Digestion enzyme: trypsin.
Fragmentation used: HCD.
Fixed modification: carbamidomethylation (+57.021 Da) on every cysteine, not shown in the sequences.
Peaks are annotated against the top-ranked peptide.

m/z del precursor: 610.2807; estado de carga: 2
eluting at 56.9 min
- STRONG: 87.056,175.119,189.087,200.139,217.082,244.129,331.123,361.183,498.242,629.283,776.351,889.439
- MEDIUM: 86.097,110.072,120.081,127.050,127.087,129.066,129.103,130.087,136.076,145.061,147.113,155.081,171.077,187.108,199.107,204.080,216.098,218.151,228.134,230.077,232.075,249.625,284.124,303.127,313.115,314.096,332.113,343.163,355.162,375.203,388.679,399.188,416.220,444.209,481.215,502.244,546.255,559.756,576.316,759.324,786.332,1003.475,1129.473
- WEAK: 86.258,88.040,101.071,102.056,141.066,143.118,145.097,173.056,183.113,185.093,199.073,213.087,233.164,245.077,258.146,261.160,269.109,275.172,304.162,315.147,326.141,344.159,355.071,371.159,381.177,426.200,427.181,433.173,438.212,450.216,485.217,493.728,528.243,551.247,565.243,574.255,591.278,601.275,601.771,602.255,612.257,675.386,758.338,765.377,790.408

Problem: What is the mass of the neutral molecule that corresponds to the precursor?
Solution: 1218.547 Da = 2 × (m/z − 1.00728).

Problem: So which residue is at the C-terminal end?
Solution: The residue is arginine (R).

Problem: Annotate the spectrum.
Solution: {"776.351": "y_6", "629.283": "y_5", "331.123": "b_3", "498.242": "y_4", "217.082": "b_2", "361.183": "y_3", "87.056": "immonium N", "175.119": "y_1", "200.139": "internal NL-CO", "889.439": "y_7", "189.087": "a_2", "86.097": "immonium L/I", "1003.475": "y_8", "120.081": "immonium F", "230.077": "internal DN", "388.679": "y_6²⁺", "444.209": "b_4", "110.072": "immonium H", "228.134": "internal NL", "502.244": "y_8²⁺", "313.115": "b_3-H2O", "481.215": "y_4-NH3", "375.203": "internal NLF", "314.096": "b_3-NH3", "343.163": "internal DNL", "303.127": "a_3", "559.756": "y_9²⁺", "759.324": "y_6-NH3", "574.255": "b_5-NH3", "269.109": "internal MH", "233.164": "internal LF-CO", "427.181": "b_4-NH3", "493.728": "y_8-NH3²⁺", "199.073": "b_2-H2O", "601.771": "precursor-NH3²⁺", "612.257": "y_5-NH3", "261.160": "internal LF", "426.200": "b_4-H2O", "304.162": "y_2", "315.147": "y_5²⁺", "758.338": "y_6-H2O", "591.278": "b_5", "601.275": "precursor-H2O²⁺", "102.056": "immonium E", "344.159": "y_3-NH3", "551.247": "y_9-NH3²⁺", "88.040": "immonium D"}

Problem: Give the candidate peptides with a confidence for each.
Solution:
#1 TDNLFMHGER, near certain

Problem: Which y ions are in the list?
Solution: y1, y2, y3, y4, y5, y6, y7, y8 and y9.